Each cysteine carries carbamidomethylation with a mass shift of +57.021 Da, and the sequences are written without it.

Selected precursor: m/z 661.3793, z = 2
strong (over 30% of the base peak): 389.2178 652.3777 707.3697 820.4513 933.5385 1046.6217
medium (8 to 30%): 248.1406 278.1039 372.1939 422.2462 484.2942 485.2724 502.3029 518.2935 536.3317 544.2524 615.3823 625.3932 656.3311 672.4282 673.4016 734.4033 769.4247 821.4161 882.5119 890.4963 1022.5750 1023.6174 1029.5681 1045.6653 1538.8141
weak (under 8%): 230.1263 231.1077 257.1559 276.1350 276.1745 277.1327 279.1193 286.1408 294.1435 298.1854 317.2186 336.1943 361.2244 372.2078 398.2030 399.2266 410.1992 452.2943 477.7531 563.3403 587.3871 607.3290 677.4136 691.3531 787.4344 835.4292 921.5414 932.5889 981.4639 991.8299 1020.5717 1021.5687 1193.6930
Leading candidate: QFILLGDIFQK (very high)
Formula: C64H100N14O16
Monoisotopic mass: 1320.7442 Da
Precursor mass error: -0.1 ppm
Intensity explained: 65%
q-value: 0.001
Neutral mass: 1320.744 Da
Identified fragments: {"a2": 248.1406, "b2": 276.1350, "LGD internal": 286.1408, "a3": 361.2244, "b3-NH3": 372.1939, "b3": 389.2178, "LLGD internal": 399.2266, "y3": 422.2462, "b4-H2O": 484.2942, "b4-NH3": 485.2724, "b4": 502.3029, "y4-NH3": 518.2935, "a5": 587.3871, "b5": 615.3823, "prec-H2O++": 652.3777, "y6": 707.3697, "b7-H2O": 769.4247, "b7": 787.4344, "y7": 820.4513, "b8-H2O": 882.5119, "y8": 933.5385, "b9-H2O": 1029.5681, "y9": 1046.6217, "y10": 1193.6930}

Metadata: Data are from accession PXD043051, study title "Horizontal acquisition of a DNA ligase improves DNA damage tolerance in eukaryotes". The sample is from Adineta vaga. Experimental condition: material: whole animal soluble protein extract. Proteolysis was carried out with trypsin. For these measurements the instrument was timsTOF Pro.